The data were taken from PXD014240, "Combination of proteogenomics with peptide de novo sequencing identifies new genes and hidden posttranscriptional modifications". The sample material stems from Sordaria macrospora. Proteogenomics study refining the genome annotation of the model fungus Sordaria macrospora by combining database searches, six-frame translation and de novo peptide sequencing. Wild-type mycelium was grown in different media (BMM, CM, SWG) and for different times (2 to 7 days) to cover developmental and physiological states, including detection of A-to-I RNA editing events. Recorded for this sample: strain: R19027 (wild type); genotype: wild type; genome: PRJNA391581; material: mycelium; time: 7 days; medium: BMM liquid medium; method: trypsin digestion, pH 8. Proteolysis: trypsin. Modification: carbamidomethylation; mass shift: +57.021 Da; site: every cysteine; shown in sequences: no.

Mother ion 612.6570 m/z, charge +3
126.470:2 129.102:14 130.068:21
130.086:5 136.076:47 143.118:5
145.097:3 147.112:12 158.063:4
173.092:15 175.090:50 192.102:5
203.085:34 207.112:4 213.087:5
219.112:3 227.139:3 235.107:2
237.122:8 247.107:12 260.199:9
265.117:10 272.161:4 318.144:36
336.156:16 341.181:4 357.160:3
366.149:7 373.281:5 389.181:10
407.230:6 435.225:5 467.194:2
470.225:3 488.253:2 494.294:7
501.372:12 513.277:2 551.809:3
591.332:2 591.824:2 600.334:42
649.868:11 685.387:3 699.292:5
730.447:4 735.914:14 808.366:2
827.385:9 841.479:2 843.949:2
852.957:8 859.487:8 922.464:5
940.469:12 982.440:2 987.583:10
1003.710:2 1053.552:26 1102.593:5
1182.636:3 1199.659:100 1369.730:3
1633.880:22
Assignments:
129.102 → y1-H2O
130.086 → y1-NH3
136.076 → immonium Y
145.097 → internal TA-CO
147.112 → y1
173.092 → internal TA
175.090 → a2
203.085 → b2
207.112 → internal AY-CO
213.087 → internal PD
235.107 → internal AY
237.122 → internal YT-CO
247.107 → internal YT-H2O
260.199 → y2
265.117 → internal YT
272.161 → internal TAV
318.144 → internal AYT-H2O
336.156 → internal AYT
341.181 → internal PDK
366.149 → b3
373.281 → y3
435.225 → internal YTAV
467.194 → b4
470.225 → internal PDKE
494.294 → y8²⁺
501.372 → y4
551.809 → y9²⁺
591.332 → y10-H2O²⁺
591.824 → y10-NH3²⁺
600.334 → y10²⁺
649.868 → y11²⁺
685.387 → y12²⁺
699.292 → internal PDKEND
730.447 → y6
735.914 → y13²⁺
841.479 → y7-H2O
843.949 → y15-H2O²⁺
852.957 → y15²⁺
859.487 → y7
987.583 → y8
1182.636 → y10-NH3
1199.659 → y10
1633.880 → y14
First choice: MAYTAVPDKENDKLIK [0.99]
Elemental formula: C81H134N20O26S | Theoretical neutral mass: 1834.9499 Da | Matched intensity: 81% | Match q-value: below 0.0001 | Stretches of unproven order: N11-D12